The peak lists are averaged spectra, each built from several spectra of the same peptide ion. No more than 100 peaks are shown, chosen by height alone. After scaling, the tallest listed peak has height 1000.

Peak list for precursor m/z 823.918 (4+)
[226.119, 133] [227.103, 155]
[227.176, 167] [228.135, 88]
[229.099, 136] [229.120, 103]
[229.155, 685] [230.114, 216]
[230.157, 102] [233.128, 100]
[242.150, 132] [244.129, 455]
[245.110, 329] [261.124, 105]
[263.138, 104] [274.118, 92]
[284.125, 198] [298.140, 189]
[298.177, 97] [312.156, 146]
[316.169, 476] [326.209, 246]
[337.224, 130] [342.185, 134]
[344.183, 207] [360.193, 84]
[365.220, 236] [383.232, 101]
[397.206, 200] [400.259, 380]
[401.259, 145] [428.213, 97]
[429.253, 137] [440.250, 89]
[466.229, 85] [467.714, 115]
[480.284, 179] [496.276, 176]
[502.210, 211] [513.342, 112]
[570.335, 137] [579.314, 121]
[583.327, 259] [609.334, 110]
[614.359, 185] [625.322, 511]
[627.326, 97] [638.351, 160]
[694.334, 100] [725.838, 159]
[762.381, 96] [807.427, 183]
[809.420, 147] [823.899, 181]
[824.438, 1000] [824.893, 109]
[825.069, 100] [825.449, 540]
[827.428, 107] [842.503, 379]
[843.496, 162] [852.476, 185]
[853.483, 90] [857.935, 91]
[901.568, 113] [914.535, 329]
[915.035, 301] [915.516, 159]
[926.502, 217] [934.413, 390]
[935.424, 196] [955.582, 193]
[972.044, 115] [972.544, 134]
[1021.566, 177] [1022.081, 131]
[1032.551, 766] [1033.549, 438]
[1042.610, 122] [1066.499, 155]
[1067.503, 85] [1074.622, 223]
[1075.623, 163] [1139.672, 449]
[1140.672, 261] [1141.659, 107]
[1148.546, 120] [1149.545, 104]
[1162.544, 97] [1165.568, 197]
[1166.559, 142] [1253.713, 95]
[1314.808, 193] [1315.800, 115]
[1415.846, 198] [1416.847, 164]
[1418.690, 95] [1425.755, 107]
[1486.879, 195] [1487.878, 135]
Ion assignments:
  226.119 b3-H2O+
  229.155 y2-NH3+
  230.157 y2-NH3+ isotope
  244.129 b3+
  298.177 internal PSL
  326.209 y3-NH3+
  383.232 y4-NH3+
  400.259 y4+
  401.259 y4+ isotope
  513.342 y5+
  570.335 y11++
  842.503 y8+
  843.496 y8+ isotope
  955.582 y9+
  1042.610 y10+
  1066.499 b11+
  1067.503 b11+ isotope
  1139.672 y11+
  1140.672 y11+ isotope
  1141.659 y11+ 2nd isotope
  1148.546 b12-NH3+
  1149.545 b12-NH3+ isotope
  1165.568 b12+
  1166.559 b12+ isotope
  1253.713 y12+
  1425.755 y14+
Proposed peptide: GVSFFNSVGGNVVAQVTGM[Oxidation]GDNPSLSELIGPVK (high)
Modified residues: oxidation on M19
Explained intensity: 27%
Backbone bonds with an ion: 11 of 32
From protein: ATP synthase gamma chain (atpG, P0ABA6)
Protein's organism: Escherichia coli
Order taken from the database: G1-S3, F4-N11, V13-M19, G20-D21, S26-L28, G30-K33

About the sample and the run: Sample from Escherichia coli. Tandem mass spectra were obtained by HCD.